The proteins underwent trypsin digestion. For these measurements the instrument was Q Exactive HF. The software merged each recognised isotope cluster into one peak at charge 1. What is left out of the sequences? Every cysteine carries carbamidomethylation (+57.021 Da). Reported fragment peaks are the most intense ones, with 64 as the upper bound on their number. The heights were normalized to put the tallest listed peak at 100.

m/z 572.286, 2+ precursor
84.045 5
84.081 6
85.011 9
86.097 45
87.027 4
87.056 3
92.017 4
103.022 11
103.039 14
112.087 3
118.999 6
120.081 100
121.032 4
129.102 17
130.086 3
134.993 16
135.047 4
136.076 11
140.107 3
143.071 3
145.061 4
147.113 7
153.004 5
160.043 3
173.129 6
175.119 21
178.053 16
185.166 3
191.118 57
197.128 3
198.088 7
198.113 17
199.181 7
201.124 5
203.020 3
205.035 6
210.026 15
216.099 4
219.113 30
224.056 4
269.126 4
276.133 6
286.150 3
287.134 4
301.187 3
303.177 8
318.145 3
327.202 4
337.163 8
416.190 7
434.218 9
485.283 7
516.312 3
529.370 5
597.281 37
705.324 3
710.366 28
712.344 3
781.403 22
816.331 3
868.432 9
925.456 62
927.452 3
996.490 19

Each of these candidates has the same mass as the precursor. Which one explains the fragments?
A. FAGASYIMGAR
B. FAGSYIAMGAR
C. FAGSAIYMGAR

C

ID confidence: 99%
Annotation:
- 120.081: immonium F
- 925.456: y9
- 191.118: a2
- 86.097: immonium L/I
- 597.281: y5
- 219.113: b2
- 710.366: y6
- 781.403: y7
- 175.119: y1
- 996.490: y10
- 136.076: immonium Y
- 868.432: y8
- 434.218: y4
- 303.177: y3
- 198.088: internal AGS-H2O
- 416.190: b5-H2O
- 276.133: b3
- 287.134: internal AGSA
- 145.061: internal GS
- 216.099: internal AGS
- 112.087: immonium R-NH3
- 286.150: y3-NH3